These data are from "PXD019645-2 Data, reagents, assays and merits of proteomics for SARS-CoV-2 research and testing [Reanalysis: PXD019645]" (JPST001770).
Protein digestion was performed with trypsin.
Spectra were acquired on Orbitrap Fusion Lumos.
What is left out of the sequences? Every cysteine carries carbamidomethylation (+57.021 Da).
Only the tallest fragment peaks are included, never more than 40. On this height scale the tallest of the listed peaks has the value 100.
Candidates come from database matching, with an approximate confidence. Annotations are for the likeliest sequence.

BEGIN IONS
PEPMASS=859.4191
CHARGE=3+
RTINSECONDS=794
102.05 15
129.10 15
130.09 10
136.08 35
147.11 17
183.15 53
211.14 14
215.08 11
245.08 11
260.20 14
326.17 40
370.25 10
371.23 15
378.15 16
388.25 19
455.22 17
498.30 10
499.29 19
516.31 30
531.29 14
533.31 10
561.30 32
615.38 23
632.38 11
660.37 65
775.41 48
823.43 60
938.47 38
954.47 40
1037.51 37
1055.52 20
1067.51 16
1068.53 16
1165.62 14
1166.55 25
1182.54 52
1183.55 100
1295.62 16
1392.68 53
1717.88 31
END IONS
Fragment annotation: 147.11 is y1, 260.20 is y2, 388.25 is y3, 516.31 is y4, 615.38 is y5, 775.41 is y6, 938.47 is y7, 1067.51 is y8, 1182.54 is y9, 1295.62 is y10, 1392.68 is y11, 561.30 is b5, 1055.52 is b9, 129.10 is y1-H2O, 130.09 is y1-NH3, 371.23 is y3-NH3, 498.30 is y4-H2O, 499.29 is y4-NH3, 1037.51 is b9-H2O, 1166.55 is b10-H2O, 533.31 is a5, 183.15 is internal-PI-CO, 211.14 is internal-PI, 245.08 is internal-DE, 326.17 is internal-PID, 455.22 is internal-EPID, 102.05 is imm. E, 136.08 is imm. Y
Leading candidate: KGFEVIYMSEPIDEYCVQQLK
Probability correct: 99%
Competing matches: -
PTMs: only the fixed ones; Monoisotopic mass: 2575.2338 Da; Bond coverage: 13 of 20; Neutral mass: 2575.235 Da